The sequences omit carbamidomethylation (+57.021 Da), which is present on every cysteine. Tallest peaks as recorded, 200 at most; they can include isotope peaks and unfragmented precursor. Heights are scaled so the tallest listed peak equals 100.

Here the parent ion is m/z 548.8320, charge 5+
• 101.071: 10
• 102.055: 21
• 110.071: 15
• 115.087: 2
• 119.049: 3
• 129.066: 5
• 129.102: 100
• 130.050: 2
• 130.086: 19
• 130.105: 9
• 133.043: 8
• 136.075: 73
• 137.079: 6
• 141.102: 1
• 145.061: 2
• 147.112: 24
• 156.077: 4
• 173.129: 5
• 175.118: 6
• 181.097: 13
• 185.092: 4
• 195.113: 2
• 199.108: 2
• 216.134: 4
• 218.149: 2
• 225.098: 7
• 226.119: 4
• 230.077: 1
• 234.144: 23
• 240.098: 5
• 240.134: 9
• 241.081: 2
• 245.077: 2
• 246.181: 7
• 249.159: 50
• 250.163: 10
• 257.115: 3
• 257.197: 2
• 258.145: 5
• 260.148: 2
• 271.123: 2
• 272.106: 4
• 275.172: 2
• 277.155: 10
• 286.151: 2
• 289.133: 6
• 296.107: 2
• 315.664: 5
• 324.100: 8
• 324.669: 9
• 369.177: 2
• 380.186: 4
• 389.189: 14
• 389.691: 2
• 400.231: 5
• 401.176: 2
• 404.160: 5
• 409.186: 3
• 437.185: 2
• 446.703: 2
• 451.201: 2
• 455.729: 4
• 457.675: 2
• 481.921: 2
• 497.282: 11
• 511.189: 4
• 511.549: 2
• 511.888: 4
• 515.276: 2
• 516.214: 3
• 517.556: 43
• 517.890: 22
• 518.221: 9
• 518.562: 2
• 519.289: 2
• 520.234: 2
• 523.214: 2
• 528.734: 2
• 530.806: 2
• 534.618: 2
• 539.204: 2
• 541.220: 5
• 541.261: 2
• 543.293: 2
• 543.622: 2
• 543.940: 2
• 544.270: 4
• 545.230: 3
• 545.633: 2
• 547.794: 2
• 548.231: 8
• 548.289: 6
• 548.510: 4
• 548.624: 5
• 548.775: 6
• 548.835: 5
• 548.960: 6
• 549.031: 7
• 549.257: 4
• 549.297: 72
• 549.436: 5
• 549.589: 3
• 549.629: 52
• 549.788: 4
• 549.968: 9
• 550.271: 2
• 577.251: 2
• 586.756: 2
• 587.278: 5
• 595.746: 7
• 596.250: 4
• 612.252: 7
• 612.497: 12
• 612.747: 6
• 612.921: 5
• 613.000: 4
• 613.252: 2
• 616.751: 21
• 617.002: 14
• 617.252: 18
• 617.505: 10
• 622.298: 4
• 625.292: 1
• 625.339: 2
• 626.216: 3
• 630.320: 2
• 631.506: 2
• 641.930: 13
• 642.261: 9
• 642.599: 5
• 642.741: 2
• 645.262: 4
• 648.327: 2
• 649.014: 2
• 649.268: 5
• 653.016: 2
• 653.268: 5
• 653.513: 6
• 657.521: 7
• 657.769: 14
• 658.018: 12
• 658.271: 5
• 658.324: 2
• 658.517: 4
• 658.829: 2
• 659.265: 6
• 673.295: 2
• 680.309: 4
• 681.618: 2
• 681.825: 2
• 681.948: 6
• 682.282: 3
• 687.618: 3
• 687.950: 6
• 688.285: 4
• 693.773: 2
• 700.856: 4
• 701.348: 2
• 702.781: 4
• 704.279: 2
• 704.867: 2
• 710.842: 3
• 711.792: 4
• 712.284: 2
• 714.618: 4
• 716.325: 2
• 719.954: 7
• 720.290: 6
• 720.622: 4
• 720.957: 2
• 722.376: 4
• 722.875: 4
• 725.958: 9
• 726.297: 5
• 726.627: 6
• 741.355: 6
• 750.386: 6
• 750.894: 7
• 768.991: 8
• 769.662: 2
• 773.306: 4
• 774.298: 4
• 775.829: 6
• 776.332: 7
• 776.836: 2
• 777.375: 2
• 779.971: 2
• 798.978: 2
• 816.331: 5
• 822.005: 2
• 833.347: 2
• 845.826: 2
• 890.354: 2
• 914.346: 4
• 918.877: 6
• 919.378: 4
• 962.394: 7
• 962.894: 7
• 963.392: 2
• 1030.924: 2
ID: LYCKN(+0.98)HSGNDERDEEDEERESK (confident)
Mods: deamidation on N5; Theoretical neutral mass: 2739.1314 Da; Intensity explained: 50%; Protein match: PHD finger protein 6 (PHF6, Q8IWS0); Location: 324-345; Order not fixed by the main ion series: L1-Y2, G8-N9, E11-E15, R19-E20
Matched peaks: y1-H2O at 129.102 | Y immonium at 136.075 | a2 at 249.159 | y12^3 at 517.556 | y1 at 147.112 | y2 at 234.144 | y12^3 iso1 at 517.890 | E immonium at 102.055 | y1-NH3 at 130.086 | H immonium at 110.071 | y6^2 at 389.189 | y16^3 at 641.930 | b2 at 277.155 | a2 iso1 at 250.163 | y12^3 iso2 at 518.221 | y18^3 at 725.958 | y5^2 at 324.669 | y1-H2O iso1 at 130.105 | y16^3 iso1 at 642.261 | int. YC at 324.100 | C(cam) immonium at 133.043 | y12^2 iso1 at 776.332 | prec^5 iso1 at 549.031 | int. HS at 225.098 | b10^2 at 595.746 | y16^2 iso1 at 962.894 | y16^2 at 962.394 | y17^3 iso1 at 687.950 | y12^2 at 775.829 | Y immonium iso1 at 137.079 | int. CK at 289.133 | y18^3 iso2 at 726.627 | y15^2 at 918.877 | y16^3 iso2 at 642.599 | y5-H2O^2 at 315.664 | y15^3 at 612.921 | prec^5 at 548.835 | int. CKN(+0.98)H at 541.220 | y18^3 iso1 at 726.297 | int. CKN(+0.98) at 404.160 | b5 at 680.309 | y17^3 iso2 at 688.285 | b10^2 iso1 at 596.250 | y6-H2O^2 at 380.186 | y15^2 iso1 at 919.378 | y2-H2O at 216.134 | b6^2 at 409.186 | y17^3 at 687.618 | prec-H2O^5 at 545.230 | y4 at 519.289 | y6 at 777.375 | y16^2 iso2 at 963.392 | int. YC-CO at 296.107 | y12^2 iso2 at 776.836 | y7^2 at 446.703 | y13^2 at 833.347 | int. SG at 145.061 | y20^3 at 822.005 | int. DE at 245.077 | y6^2 iso1 at 389.691 | int. DER at 401.176 | y5 at 648.327 | y5-H2O at 630.320 | b3 at 437.185 | y15^3 iso1 at 613.252 | y17^2 at 1030.924 | y4^2 at 260.148 | int. ER at 286.151 | int. ND at 230.077

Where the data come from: Species of origin: Homo sapiens. Sample conditions: method: strong cation exchange fractionation; extract: strong cation exchange peptide fraction; fraction: SCX fraction 5. The protease here was trypsin. Peptides were fragmented with HCD.